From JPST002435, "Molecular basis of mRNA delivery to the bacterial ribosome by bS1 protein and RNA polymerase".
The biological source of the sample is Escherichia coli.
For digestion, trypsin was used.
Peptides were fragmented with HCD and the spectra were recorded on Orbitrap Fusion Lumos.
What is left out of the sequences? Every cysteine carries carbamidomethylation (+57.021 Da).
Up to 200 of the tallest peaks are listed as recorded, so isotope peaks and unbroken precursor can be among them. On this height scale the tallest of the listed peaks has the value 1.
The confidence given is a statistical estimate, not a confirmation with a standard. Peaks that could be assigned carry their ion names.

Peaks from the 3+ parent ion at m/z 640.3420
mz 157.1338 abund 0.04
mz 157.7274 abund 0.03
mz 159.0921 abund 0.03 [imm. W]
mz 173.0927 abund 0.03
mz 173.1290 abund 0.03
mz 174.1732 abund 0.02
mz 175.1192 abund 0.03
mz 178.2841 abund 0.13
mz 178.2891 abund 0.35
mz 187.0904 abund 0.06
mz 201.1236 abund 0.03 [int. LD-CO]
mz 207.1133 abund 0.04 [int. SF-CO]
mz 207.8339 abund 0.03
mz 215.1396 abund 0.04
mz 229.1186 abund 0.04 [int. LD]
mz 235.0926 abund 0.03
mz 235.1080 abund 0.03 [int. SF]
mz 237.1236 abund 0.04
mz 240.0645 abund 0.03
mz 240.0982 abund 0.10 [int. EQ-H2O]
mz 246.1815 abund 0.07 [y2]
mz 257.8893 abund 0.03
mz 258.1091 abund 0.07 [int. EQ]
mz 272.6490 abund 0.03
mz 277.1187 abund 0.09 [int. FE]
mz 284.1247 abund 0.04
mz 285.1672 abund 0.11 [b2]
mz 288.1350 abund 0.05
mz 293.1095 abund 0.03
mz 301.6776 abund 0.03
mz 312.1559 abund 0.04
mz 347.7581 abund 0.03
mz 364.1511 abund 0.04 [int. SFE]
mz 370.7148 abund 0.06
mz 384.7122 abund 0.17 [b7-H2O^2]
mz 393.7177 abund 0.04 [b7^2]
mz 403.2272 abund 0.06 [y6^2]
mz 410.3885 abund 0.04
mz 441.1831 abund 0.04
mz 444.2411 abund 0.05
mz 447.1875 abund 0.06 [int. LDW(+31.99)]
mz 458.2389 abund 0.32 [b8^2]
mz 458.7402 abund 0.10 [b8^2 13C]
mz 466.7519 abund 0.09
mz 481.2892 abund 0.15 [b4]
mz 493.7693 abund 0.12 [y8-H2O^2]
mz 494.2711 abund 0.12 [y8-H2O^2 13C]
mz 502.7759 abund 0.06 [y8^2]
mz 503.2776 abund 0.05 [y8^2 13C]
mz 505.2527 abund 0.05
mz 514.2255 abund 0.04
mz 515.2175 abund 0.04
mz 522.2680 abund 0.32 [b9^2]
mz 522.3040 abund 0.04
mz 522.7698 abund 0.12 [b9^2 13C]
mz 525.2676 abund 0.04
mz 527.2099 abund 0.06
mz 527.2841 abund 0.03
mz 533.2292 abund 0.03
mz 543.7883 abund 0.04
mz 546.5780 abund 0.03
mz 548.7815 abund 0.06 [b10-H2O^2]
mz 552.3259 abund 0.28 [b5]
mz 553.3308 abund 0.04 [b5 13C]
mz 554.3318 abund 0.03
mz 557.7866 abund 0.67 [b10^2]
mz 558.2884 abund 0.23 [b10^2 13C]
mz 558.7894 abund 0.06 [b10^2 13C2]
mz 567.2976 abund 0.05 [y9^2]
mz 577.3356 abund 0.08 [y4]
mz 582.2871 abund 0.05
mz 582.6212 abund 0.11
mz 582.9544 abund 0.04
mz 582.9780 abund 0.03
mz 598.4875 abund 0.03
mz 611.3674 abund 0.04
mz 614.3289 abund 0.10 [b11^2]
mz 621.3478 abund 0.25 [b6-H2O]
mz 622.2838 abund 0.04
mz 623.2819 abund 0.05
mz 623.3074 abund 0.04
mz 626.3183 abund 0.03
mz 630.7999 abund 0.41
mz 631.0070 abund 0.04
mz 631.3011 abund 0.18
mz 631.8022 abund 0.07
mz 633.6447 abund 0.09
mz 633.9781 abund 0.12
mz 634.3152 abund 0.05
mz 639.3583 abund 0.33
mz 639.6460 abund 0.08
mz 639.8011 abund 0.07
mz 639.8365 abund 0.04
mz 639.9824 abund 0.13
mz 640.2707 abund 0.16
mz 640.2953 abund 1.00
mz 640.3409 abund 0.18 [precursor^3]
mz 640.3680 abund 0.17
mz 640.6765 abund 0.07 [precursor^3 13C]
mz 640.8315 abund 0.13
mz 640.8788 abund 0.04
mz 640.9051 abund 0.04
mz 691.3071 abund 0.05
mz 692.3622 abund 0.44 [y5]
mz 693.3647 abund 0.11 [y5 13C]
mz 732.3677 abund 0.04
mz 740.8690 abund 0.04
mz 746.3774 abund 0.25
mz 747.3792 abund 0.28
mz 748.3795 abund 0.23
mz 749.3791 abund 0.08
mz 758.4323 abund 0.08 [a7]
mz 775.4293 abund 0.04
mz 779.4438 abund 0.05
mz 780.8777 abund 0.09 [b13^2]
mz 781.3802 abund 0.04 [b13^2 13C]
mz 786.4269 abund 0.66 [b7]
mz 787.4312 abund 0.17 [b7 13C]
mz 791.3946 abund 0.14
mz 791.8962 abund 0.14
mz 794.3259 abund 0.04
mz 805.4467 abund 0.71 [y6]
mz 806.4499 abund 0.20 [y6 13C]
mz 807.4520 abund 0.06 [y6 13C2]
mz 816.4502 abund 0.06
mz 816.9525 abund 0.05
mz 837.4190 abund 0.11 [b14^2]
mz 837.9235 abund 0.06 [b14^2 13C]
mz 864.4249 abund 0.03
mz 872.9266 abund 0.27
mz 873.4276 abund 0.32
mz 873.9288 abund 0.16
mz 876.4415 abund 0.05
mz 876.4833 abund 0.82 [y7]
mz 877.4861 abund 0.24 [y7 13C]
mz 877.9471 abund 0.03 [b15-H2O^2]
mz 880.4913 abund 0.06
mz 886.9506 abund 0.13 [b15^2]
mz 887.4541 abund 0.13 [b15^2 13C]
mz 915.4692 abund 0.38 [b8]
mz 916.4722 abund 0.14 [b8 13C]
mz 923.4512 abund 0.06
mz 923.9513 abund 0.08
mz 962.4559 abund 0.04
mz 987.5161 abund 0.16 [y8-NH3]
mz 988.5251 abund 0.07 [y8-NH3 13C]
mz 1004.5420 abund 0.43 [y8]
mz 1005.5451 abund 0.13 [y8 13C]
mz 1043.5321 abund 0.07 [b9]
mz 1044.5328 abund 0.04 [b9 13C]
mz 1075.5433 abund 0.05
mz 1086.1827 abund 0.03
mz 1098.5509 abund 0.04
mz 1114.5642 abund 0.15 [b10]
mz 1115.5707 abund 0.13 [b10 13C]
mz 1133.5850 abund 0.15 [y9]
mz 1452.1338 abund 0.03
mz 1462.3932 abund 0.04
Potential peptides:
1) RQPVASFEQALDW(+31.99)LVK (probable, 90%)
Elemental formula: C87H135N23O26
Theoretical neutral mass: 1917.9949 Da
Precursor error: +4.8 ppm
Bond coverage: 12 of 15
Species: Escherichia coli
Observed mass: 1918.004 Da
Residues the ladder does not order: R1-Q2, P3-V4, S6-F7